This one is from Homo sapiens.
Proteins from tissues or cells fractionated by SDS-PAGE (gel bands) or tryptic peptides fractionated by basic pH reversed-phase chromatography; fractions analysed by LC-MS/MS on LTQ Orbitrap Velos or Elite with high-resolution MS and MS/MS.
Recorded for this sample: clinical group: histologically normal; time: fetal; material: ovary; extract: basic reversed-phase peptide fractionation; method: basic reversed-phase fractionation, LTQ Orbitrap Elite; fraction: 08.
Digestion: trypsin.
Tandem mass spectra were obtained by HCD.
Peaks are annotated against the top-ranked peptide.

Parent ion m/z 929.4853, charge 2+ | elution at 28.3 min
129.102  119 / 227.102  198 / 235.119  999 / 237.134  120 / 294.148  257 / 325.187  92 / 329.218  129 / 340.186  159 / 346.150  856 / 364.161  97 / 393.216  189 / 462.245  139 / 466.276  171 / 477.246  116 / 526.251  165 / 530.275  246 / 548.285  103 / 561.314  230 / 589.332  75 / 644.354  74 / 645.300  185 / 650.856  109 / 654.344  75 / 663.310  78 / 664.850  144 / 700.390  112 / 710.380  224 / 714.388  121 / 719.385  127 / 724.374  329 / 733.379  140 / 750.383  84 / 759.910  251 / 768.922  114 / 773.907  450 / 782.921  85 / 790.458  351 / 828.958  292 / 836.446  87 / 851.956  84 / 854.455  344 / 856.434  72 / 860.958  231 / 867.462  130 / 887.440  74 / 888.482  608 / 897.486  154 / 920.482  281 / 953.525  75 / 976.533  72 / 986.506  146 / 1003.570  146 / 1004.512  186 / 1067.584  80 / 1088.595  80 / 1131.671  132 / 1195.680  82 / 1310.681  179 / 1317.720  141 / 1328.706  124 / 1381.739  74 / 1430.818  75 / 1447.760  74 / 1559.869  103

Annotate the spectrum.
235.119 (b(2)), 346.150 (b(3)-H2O), 773.907 (b(14)-H2O++), 790.458 (y(7)-CH4SO), 854.455 (y(7)), 724.374 (b(13)-H2O++), 828.958 (y(15)-CH4SO++), 920.482 (p-H2O++), 294.148 (y(2)), 530.275 (y(4)), 860.958 (y(15)++), 561.314 (PNLHV internal), 227.102 (PE internal), 393.216 (y(3)), 1004.512 (b(9)), 645.300 (b(6)-H2O), 1310.681 (y(11)), 466.276 (y(4)-CH4SO), 526.251 (PELAD internal), 340.186 (PEL internal), 897.486 (p-CH4SO++), 1003.570 (y(9)-CH4SO), 986.506 (b(9)-H2O), 664.850 (b(12)++), 1317.720 (y(12)-CH4SO), 733.379 (b(13)++), 462.245 (PNLH internal), 1131.671 (y(10)-CH4SO), 329.218 (y(3)-CH4SO), 1328.706 (b(12)), 237.134 (HV internal), 129.102 (y(1)-H2O), 477.246 (b(4)), 548.285 (b(5)), 364.161 (b(3)), 325.187 (PNL internal), 782.921 (b(14)++), 851.956 (y(15)-H2O++), 1195.680 (y(10)), 1067.584 (y(9)), 663.310 (b(6)), 654.344 (PELADK internal), 1430.818 (y(13)-CH4SO), 953.525 (y(8)), 1447.760 (b(13)-H2O), 887.440 (b(8)-H2O), 1381.739 (y(12)), 856.434 (b(15)++)

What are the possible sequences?
HPELADKNVPNLHVM(ox)K
Probability correct: 0.99